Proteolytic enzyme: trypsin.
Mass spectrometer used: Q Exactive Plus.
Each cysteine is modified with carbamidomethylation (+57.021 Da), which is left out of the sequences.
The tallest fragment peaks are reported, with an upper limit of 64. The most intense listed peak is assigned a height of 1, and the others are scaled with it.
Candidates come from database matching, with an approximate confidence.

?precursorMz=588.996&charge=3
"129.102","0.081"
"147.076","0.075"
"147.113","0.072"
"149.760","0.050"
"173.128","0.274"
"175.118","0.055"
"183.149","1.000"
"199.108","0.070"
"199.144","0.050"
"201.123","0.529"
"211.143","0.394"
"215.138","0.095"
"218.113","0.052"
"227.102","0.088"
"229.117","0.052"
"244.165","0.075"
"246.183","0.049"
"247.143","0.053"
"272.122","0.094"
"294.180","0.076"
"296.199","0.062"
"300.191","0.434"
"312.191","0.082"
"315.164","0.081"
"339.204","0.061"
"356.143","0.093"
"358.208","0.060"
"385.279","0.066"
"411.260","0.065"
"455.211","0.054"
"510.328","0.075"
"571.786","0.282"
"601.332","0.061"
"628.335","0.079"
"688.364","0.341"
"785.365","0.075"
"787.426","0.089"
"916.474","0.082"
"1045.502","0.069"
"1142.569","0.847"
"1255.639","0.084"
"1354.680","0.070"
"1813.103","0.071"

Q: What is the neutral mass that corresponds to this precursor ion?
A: 1763.966 Da, calculated as (m/z − 1.00728) × 3.

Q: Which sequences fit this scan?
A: PITVVLPEEVSKDNPK
Confidence: 99%

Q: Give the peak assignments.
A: 129.10 = y1-H2O, 147.11 = y1, 173.13 = int TV-CO, 183.15 = a2, 199.11 = int PE-CO, 199.14 = int VV, 201.12 = int TV, 211.14 = b2, 215.14 = int IT, 227.10 = int PE, 229.12 = int EV, 244.17 = y2, 294.18 = b3-H2O, 300.19 = int TVV, 312.19 = b3, 356.14 = int PEE, 358.21 = y3, 411.26 = b4, 455.21 = int PEEV, 510.33 = b5, 571.79 = y10++, 601.33 = y5, 628.34 = y11++, 688.36 = y6, 787.43 = y7, 916.47 = y8, 1045.50 = y9, 1142.57 = y10, 1255.64 = y11

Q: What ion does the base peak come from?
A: The ion at m/z 183.149 is a2, corresponding to the first 2 residues (PI), charge 1+, minus CO.

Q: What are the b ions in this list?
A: b2, b3, b4 and b5.